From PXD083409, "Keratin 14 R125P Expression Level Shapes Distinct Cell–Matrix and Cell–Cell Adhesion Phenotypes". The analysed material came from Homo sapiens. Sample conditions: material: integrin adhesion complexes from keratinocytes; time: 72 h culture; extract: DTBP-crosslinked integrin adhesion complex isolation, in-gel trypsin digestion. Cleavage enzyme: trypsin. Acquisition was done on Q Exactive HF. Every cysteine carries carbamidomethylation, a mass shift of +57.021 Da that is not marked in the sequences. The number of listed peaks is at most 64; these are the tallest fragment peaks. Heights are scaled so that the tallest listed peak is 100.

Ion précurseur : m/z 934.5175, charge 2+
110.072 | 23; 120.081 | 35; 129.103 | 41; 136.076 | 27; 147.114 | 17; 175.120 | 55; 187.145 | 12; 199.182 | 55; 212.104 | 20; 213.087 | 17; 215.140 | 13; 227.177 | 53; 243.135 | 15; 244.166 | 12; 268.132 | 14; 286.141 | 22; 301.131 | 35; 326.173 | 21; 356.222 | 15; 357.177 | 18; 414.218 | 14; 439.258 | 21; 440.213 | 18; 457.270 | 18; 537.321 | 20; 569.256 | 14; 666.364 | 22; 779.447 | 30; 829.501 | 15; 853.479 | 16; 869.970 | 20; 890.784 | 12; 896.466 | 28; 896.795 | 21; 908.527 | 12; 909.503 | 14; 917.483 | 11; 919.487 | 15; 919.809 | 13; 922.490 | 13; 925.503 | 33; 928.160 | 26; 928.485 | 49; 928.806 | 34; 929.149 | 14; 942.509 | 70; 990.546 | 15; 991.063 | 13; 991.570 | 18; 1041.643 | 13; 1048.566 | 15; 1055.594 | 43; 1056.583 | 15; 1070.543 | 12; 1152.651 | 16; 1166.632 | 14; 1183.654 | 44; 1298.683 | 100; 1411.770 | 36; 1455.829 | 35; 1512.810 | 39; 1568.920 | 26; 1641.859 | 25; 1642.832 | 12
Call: LLETIDQLYLEYAKR
Estimated confidence: 99%
Molecular formula: C86H138N20O26
Cleavages seen: 11 of 14
Protein match: Alpha-actinin-1 (ACTN1, P12814)
Taxon: Homo sapiens
Marked peaks:
110.072 | 23 "unassigned"; 120.081 | 35 "unassigned"; 129.103 | 41 "unassigned"; 136.076 | 27 "Y immonium"; 147.114 | 17 "unassigned"; 175.120 | 55 "y(1)"; 187.145 | 12 "TI-CO internal"; 199.182 | 55 "a(2)"; 212.104 | 20 "unassigned"; 213.087 | 17 "unassigned"; 215.140 | 13 "TI internal"; 227.177 | 53 "b(2)"; 243.135 | 15 "LE internal"; 244.166 | 12 "unassigned"; 268.132 | 14 "unassigned"; 286.141 | 22 "unassigned"; 301.131 | 35 "unassigned"; 326.173 | 21 "unassigned"; 356.222 | 15 "b(3)"; 357.177 | 18 "IDQ internal"; 414.218 | 14 "unassigned"; 439.258 | 21 "b(4)-H2O"; 440.213 | 18 "unassigned"; 457.270 | 18 "b(4)"; 537.321 | 20 "y(4)"; 569.256 | 14 "unassigned"; 666.364 | 22 "y(5)"; 779.447 | 30 "y(6)"; 829.501 | 15 "unassigned"; 853.479 | 16 "unassigned"; 869.970 | 20 "unassigned"; 890.784 | 12 "unassigned"; 896.466 | 28 "unassigned"; 896.795 | 21 "unassigned"; 908.527 | 12 "unassigned"; 909.503 | 14 "b(8)-NH3"; 917.483 | 11 "unassigned"; 919.487 | 15 "unassigned"; 919.809 | 13 "unassigned"; 922.490 | 13 "unassigned"; 925.503 | 33 "precursor-H2O 2+"; 928.160 | 26 "unassigned"; 928.485 | 49 "unassigned"; 928.806 | 34 "unassigned"; 929.149 | 14 "unassigned"; 942.509 | 70 "y(7)"; 990.546 | 15 "unassigned"; 991.063 | 13 "unassigned"; 991.570 | 18 "unassigned"; 1041.643 | 13 "unassigned"; 1048.566 | 15 "unassigned"; 1055.594 | 43 "y(8)"; 1056.583 | 15 "unassigned"; 1070.543 | 12 "unassigned"; 1152.651 | 16 "unassigned"; 1166.632 | 14 "y(9)-NH3"; 1183.654 | 44 "y(9)"; 1298.683 | 100 "y(10)"; 1411.770 | 36 "y(11)"; 1455.829 | 35 "unassigned"; 1512.810 | 39 "y(12)"; 1568.920 | 26 "unassigned"; 1641.859 | 25 "y(13)"; 1642.832 | 12 "unassigned"